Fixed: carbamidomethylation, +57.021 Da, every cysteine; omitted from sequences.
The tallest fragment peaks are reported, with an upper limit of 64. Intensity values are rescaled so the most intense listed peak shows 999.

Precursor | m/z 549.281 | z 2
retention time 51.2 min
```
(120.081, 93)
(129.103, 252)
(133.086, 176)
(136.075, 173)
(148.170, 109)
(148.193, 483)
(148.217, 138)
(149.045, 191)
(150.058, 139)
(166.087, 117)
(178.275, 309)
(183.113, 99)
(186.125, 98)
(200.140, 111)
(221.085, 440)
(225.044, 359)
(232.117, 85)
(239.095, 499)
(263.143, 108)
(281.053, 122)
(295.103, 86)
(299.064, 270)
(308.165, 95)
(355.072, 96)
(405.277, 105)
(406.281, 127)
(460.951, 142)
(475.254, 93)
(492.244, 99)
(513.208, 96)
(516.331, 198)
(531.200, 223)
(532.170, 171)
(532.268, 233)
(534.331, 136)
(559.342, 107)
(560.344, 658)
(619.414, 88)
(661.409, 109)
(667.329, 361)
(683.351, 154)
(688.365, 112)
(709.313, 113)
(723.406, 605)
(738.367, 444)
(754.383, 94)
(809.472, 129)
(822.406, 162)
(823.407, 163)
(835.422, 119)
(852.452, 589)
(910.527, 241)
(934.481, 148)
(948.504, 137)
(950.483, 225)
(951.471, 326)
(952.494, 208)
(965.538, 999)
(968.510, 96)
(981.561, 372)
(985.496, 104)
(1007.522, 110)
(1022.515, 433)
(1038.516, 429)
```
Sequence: ETIAKYEIM - confident
Modifications: none
Elemental formula: C49H80N10O16S
Theoretical neutral mass: 1096.5474 Da
Cleavages seen: 7 of 8
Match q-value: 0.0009
Protein: Vacuolar protein sorting-associated protein 26A (VPS26A, O75436)
Species: Homo sapiens
Neutral mass: 1096.547 Da
Order not fixed by the main ion series: T2-I3
Fragment annotation: imm(Y) at 136.075, y(1) at 150.058, y(2) at 263.143, int(AKYE) at 492.244, c(5) at 560.344, z(5) at 667.329, y(5) at 683.351, b(6)-H2O at 688.365, c(6) at 723.406, z(6) at 738.367, y(6) at 754.383, b(7) at 835.422, c(7) at 852.452, b(8) at 948.504, y(8)-NH3 at 951.471, z(8) at 952.494, c(8) at 965.538, y(8) at 968.510

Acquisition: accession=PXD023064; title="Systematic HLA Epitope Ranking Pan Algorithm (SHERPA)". The biological source of the sample is Homo sapiens. Cell or tissue lysis, overnight W6/32 immunoprecipitation of HLA class I on sepharose beads, peptide elution, LC-MS/MS on Orbitrap Fusion Lumos in data-dependent mode (ETD, some runs CID or EThcD), m/z 300-800. Peptides analyzed as is, no protease digest. Instrument used: Orbitrap Fusion Lumos. Fragmentation used: EThcD.